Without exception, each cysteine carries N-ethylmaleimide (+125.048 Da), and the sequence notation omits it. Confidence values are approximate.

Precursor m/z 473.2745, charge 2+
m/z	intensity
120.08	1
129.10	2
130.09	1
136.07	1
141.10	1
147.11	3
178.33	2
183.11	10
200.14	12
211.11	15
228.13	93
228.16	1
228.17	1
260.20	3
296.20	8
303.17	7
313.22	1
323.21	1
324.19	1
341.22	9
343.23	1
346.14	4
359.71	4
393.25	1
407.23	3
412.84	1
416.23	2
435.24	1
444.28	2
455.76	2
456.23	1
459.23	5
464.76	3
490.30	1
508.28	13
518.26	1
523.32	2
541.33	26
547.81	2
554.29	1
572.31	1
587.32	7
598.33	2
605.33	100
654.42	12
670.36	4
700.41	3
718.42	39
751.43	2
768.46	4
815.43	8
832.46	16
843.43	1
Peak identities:
605.33,y5
228.13,b2
718.42,y6
541.33,y5-CH4SO
832.46,y7
211.11,b2-NH3
508.28,y4
200.14,a2
654.42,y6-CH4SO
341.22,b3
815.43,y7-NH3
303.17,y5++
587.32,y5-H2O
459.23,int LPTM(ox)
359.71,y6++
346.14,int PTM(ox)
768.46,y7-CH4SO
407.23,y3
147.11,y1
260.20,y2
700.41,y6-H2O
464.76,p-NH3++
444.28,y4-CH4SO
129.10,y1-H2O
324.19,b3-NH3
130.09,y1-NH3
343.23,y3-CH4SO
323.21,b3-H2O
313.22,a3
First choice: LNLPTM(ox)LK
Est. probability: 99%
Modified residues: oxidation on M6; Precursor mass error: -2.2 ppm; Intensity explained: 88%; Bonds covered: 7 of 7; Neutral mass: 944.534 Da; Order not shown by the fragments: none

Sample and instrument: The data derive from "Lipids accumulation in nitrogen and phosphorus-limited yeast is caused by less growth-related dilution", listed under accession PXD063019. Species in the dataset: Yarrowia lipolytica and Rhodotorula toruloides. Sample details: strain: IFO0880; material: cells; method: label-free data-dependent acquisition, Orbitrap Fusion Lumos. Cleaved with trypsin. Spectra were acquired by HCD fragmentation.